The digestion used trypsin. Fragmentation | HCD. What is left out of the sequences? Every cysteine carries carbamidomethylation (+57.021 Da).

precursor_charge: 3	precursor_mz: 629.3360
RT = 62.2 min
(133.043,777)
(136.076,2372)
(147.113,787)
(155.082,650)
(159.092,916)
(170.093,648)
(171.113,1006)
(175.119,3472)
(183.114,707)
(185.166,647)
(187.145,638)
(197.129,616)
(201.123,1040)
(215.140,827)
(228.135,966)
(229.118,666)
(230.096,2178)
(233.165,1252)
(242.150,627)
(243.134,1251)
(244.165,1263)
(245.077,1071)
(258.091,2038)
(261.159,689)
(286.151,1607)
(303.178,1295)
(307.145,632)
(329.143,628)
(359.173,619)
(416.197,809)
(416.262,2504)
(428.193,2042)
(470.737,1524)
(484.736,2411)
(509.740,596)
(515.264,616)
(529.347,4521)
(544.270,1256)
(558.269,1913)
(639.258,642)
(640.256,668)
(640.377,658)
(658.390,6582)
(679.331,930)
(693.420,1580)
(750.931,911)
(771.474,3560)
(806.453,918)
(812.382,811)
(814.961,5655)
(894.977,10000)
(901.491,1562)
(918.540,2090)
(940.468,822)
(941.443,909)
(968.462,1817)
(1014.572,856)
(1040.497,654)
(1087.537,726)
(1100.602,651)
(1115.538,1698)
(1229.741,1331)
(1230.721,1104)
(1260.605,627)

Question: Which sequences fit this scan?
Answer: PCQDRPTLFLEIIQR 99%

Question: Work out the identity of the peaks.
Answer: 175.119 -> y1 | 303.178 -> y2 | 416.262 -> y3 | 529.347 -> y4 | 658.390 -> y5 | 771.474 -> y6 | 918.540 -> y7 | 693.420 -> y11²⁺ | 750.931 -> y12²⁺ | 814.961 -> y13²⁺ | 894.977 -> y14²⁺ | 258.091 -> b2 | 329.143 -> b5²⁺ | 428.193 -> b7²⁺ | 968.462 -> b8 | 484.736 -> b8²⁺ | 1115.538 -> b9 | 558.269 -> b9²⁺ | 679.331 -> b11²⁺ | 286.151 -> y2-NH3 | 640.377 -> y5-H2O | 806.453 -> y13-NH3²⁺ | 640.256 -> b5-NH3 | 230.096 -> a2 | 940.468 -> a8 | 1087.537 -> a9 | 187.145 -> internal TL-CO | 197.129 -> internal TL-H2O | 215.140 -> internal TL | 233.165 -> internal LF-CO | 242.150 -> internal IQ | 243.134 -> internal LE | 261.159 -> internal LF | 133.043 -> immonium C(cam)

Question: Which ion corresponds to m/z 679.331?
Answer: The ion observed at m/z 679.331 is b11²⁺. It represents the first 11 residues (PCQDRPTLFLE), charge 2+.

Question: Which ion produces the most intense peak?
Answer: The signal at m/z 894.977 is annotated y14²⁺: the last 14 residues (CQDRPTLFLEIIQR), charge 2+.